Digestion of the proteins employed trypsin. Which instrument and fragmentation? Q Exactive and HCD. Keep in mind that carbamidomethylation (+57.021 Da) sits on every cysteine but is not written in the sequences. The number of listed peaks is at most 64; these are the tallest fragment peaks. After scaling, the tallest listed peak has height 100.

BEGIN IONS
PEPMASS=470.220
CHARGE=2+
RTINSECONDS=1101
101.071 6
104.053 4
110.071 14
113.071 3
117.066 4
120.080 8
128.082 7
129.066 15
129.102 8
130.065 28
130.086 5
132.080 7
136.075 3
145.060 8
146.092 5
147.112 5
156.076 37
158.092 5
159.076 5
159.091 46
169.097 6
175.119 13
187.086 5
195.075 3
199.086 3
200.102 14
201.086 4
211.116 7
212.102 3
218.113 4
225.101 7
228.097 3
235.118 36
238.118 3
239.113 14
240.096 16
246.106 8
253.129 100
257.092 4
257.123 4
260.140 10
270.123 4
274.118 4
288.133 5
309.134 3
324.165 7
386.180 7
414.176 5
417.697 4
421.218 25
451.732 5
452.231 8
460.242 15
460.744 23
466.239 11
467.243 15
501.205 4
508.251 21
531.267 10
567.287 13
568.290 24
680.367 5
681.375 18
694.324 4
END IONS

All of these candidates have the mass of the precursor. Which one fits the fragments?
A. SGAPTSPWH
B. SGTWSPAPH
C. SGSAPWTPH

The answer is B. A count of matched b and y ions gives 2 for A, 9 for B and 3 for C.

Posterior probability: 99%
Interpreted peaks:
156.076 y_1
253.129 y_2
324.165 y_3
421.218 y_4
211.116 y_4(2+)
508.251 y_5
694.324 y_6
145.060 b_2
246.106 b_3
235.118 y_2-18
417.697 y_8-18(2+)
228.097 b_3-18
414.176 b_4-18
501.205 b_5-18
117.066 a_2
218.113 a_3
159.076 GT internal
169.097 PA internal
260.140 TW-28 internal
270.123 TW-18 internal
274.118 WS internal
288.133 TW internal
110.071 imm. H
159.091 imm. W